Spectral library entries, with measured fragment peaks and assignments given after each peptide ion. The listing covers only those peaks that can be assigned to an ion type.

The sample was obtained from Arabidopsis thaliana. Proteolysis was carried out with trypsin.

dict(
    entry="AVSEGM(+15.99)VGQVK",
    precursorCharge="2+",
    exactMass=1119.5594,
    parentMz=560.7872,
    mzs=[143.118, 147.113, 171.113, 189.086, 217.081, 240.134, 258.145, 431.262, 530.325, 670.389, 734.385, 863.424, 886.461, 950.457],
    intensities=[73, 14, 30, 18, 11, 8, 11, 18, 16, 18, 73, 22, 51, 100],
    annotation=["a2", "y1", "b2", "SE-CO internal", "SE internal", "b3-H2O", "b3", "y4", "y5", "y7-CH4SO", "y7", "y8", "y9-CH4SO", "y9"]
)
Certainty: firm

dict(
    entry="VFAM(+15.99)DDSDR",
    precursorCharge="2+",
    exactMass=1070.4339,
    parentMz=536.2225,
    mzs=[175.120, 219.149, 247.144, 381.156, 413.157, 492.207, 607.236, 754.267, 761.308, 825.301, 972.371],
    intensities=[18, 57, 43, 18, 21, 18, 54, 54, 100, 98, 27],
    annotation=["y1", "a2", "b2", "y7-CH4SO++", "y7++", "y4", "y5", "y6", "y7-CH4SO", "y7", "y8"]
)
Certainty: firm

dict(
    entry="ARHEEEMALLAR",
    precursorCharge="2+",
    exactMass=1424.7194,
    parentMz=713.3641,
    mzs=[158.091, 175.118, 185.127, 211.118, 228.144, 229.127, 246.154, 249.098, 267.108, 342.214, 348.174, 359.239, 365.199, 442.188, 477.708, 494.243, 534.247, 590.791, 599.797, 606.260, 623.287, 669.326, 674.401, 704.850, 752.329, 803.440, 926.407, 932.482, 954.411, 1039.489, 1044.506, 1061.528, 1067.492, 1180.575, 1198.580, 1223.616, 1251.613],
    intensities=[10, 46, 4, 38, 26, 11, 4, 3, 5, 11, 5, 3, 3, 12, 46, 15, 24, 16, 53, 4, 13, 4, 25, 94, 17, 31, 5, 46, 27, 18, 4, 44, 38, 20, 100, 12, 40],
    annotation=["y1-NH3", "y1", "AL internal", "b2-NH3", "b2", "y2-NH3", "y2", "HE-H2O internal", "HE internal", "y3-NH3", "b3-NH3", "y3", "b3", "b7++", "b8++", "b4", "b9++", "b10++", "y10++", "b5-NH3", "b5", "y11-NH3++", "y6", "precursor-NH3++", "b6", "y7", "a8", "y8", "b8", "a9", "y9-NH3", "y9", "b9", "b10", "y10", "a11", "b11"]
)
Certainty: firm

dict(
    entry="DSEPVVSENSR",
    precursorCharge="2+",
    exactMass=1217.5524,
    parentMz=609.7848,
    mzs=[169.133, 175.071, 175.118, 185.055, 197.126, 203.066, 227.103, 296.197, 314.098, 332.105, 376.192, 429.160, 444.230, 505.236, 592.270, 691.334, 790.401, 887.455],
    intensities=[23, 7, 5, 10, 17, 3, 2, 2, 11, 1, 6, 3, 26, 3, 54, 77, 20, 100],
    annotation=["PV-CO internal", "a2", "y1", "b2-H2O", "PV internal", "b2", "EP internal", "PVV internal", "b3-H2O", "b3", "y3", "b4", "y8++", "y4", "y5", "y6", "y7", "y8"]
)
Certainty: firm

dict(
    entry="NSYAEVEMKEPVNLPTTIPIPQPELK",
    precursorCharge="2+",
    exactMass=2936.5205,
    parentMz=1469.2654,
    mzs=[226.118, 227.100, 260.196, 340.188, 365.145, 436.182, 452.213, 486.291, 565.223, 565.296, 647.269, 664.286, 711.401, 776.310, 793.331, 921.537, 1034.632, 1052.481, 1073.104, 1163.505, 1181.517, 1333.776, 1377.634, 1460.251, 1491.679, 1587.744, 1604.756, 1757.018, 1886.059, 2227.125, 2452.245],
    intensities=[10, 4, 6, 6, 6, 4, 5, 48, 12, 5, 4, 10, 100, 7, 11, 94, 8, 8, 7, 12, 78, 46, 8, 36, 10, 6, 32, 82, 26, 45, 13],
    annotation=["PQ internal", "EP internal", "y2", "PEL internal", "b3", "b4", "PQPE internal", "y4", "b5", "PQPEL internal", "b6-NH3", "b6", "y6", "b7-NH3", "b7", "y8", "y9", "b9", "y19++", "b10-H2O", "b10", "y12", "b12", "precursor-H2O++", "b13", "b14-NH3", "b14", "y16", "y17", "b20", "b22"]
)
Certainty: firm

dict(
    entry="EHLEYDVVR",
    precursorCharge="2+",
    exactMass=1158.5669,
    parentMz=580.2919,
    mzs=[175.118, 249.097, 251.149, 267.108, 373.255, 380.192, 651.349, 780.381, 893.472],
    intensities=[9, 57, 7, 32, 13, 12, 30, 59, 100],
    annotation=["y1", "b2-H2O", "HL internal", "b2", "y3", "b3", "y5", "y6", "y7"]
)
Certainty: firm